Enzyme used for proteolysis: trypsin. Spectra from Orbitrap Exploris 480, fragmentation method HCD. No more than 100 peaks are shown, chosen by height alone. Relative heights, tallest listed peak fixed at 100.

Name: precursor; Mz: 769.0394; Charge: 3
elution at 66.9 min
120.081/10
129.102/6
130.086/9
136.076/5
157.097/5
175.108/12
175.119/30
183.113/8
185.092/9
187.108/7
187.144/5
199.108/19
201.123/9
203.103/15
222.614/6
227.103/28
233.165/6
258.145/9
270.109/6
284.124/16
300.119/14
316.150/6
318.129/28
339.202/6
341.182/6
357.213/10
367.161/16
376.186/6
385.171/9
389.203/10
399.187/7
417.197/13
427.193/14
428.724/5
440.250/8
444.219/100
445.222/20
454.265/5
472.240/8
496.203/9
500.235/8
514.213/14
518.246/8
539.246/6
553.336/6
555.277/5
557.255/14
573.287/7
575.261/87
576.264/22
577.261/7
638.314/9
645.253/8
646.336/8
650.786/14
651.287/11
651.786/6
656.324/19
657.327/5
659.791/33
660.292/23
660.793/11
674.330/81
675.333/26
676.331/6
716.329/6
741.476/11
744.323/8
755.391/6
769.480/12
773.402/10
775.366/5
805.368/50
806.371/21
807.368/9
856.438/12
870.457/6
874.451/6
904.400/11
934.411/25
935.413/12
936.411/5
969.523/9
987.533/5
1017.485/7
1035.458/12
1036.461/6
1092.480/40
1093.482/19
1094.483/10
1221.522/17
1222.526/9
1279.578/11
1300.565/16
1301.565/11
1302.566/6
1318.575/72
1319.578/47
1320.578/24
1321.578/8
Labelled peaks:
175.119: y1 +R
444.219: y4 +PGD
222.614: y4²⁺
805.368: y7 +MVM
934.411: y8 +E
1035.458: y9 +T
1092.480: y10 +G
1221.522: y11 +E
1318.575: y12 +P
659.791: y12²⁺
716.329: y13²⁺ +L
203.103: b2 +TT
318.129: b3 +D
417.197: b4 +V
518.246: b5 +T
575.261: b6 +G
674.330: b7 +V
773.402: b8 +V
874.451: b9 +T
987.533: b10 +L
427.193: y4-NH3
1300.565: y12-H2O
650.786: y12-H2O²⁺
185.092: b2-H2O
300.119: b3-H2O
399.187: b4-H2O
500.235: b5-H2O
557.255: b6-H2O
656.324: b7-H2O
755.391: b8-H2O
856.438: b9-H2O
969.523: b10-H2O
175.108: a2
389.203: a4
646.336: a7
129.102: internal GV-CO
157.097: internal GV
183.113: internal VT-H2O
199.108: internal PE-CO
201.123: internal VT
227.103: internal PE
258.145: internal VTG
270.109: internal PGD
284.124: internal PEG
316.150: internal TDV
357.213: internal VTGV
385.171: internal PEGT
514.213: internal PEGTE
645.253: internal PEGTEM
445.222: y4 isotope
576.264: b6 isotope
651.287: y12-H2O²⁺ isotope
651.786: y12-H2O²⁺ 2nd isotope
657.327: b7-H2O isotope
660.292: y12²⁺ isotope
660.793: y12²⁺ 2nd isotope
675.333: b7 isotope
676.331: b7 2nd isotope
806.371: y7 isotope
807.368: y7 2nd isotope
935.413: y8 isotope
936.411: y8 2nd isotope
1036.461: y9 isotope
1093.482: y10 isotope
1094.483: y10 2nd isotope
1222.526: y11 isotope
1301.565: y12-H2O isotope
1302.566: y12-H2O 2nd isotope
1319.578: y12 isotope
1320.578: y12 2nd isotope
1321.578: y12 3rd isotope
Peptide matches:
1. TTDVTGVVTLPEGTEMVMPGDR (prob. 99%)
Calculated monoisotopic mass: 2304.0977 Da; Mass error: -0.6 ppm; Bond coverage: 16 of 21; Residues whose order the peaks leave open: M16-M18, P19-D21